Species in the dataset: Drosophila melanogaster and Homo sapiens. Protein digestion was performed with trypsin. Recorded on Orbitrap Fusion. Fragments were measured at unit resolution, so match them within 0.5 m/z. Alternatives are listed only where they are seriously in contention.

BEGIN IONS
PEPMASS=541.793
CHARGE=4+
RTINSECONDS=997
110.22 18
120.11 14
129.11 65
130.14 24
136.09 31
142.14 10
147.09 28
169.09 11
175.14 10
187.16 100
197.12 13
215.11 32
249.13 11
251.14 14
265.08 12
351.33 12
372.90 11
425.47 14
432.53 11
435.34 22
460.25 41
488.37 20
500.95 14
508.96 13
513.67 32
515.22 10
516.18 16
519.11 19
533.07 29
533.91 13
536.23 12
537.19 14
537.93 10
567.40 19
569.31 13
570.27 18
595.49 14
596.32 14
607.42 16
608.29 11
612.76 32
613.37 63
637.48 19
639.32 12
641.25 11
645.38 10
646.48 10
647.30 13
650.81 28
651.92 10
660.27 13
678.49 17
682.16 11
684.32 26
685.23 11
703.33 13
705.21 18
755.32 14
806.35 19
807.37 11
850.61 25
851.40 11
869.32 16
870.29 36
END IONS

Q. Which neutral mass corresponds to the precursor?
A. Neutral mass = 4 × (m/z − 1.00728) = 2163.143 Da.

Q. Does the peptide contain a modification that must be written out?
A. Negative.

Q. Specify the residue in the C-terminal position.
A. K, lysine.

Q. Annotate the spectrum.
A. {"H immonium": 110.22, "y1-H2O": 129.11, "Y immonium": 136.09, "y1": 147.09, "a2": 187.16, "b2-H2O": 197.12, "b2": 215.11, "y4": 519.11, "b10 2+": 596.32, "y15 3+": 613.37, "y5": 647.30, "y14 2+": 850.61}

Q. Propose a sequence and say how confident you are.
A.
- LTLHGLQQHYVNLKENEK, 99%

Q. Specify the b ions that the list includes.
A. b2 and b10.

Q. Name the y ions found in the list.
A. y1, y4, y5, y14 and y15.